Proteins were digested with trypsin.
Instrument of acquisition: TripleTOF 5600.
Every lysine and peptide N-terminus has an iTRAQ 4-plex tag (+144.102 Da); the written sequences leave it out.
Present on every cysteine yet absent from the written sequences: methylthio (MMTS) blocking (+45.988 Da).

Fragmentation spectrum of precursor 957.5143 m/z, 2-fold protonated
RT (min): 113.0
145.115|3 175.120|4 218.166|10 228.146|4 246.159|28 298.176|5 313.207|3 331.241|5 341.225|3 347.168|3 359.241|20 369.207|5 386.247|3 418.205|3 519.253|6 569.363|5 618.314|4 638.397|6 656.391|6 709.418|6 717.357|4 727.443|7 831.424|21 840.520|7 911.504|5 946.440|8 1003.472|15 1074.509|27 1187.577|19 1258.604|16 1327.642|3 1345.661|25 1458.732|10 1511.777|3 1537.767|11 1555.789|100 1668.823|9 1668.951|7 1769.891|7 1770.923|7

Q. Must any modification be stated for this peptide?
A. No modifications to list.

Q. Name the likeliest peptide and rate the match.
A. TIPLSALAGDNVVTAGDR [99%]

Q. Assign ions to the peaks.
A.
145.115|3[none] 175.120|4[y1] 218.166|10[a1] 228.146|4[none] 246.159|28[b1] 298.176|5[internal-PLS] 313.207|3[none] 331.241|5[a2] 341.225|3[b2-H2O] 347.168|3[y3] 359.241|20[b2] 369.207|5[none] 386.247|3[none] 418.205|3[y4] 519.253|6[y5] 569.363|5[b4] 618.314|4[y6] 638.397|6[b5-H2O] 656.391|6[none] 709.418|6[b6-H2O] 717.357|4[none] 727.443|7[b6] 831.424|21[y8] 840.520|7[b7] 911.504|5[none] 946.440|8[y9] 1003.472|15[y10] 1074.509|27[y11] 1187.577|19[y12] 1258.604|16[y13] 1327.642|3[y14-H2O] 1345.661|25[y14] 1458.732|10[y15] 1511.777|3[none] 1537.767|11[y16-H2O] 1555.789|100[y16] 1668.823|9[none] 1668.951|7[none] 1769.891|7[none] 1770.923|7[none]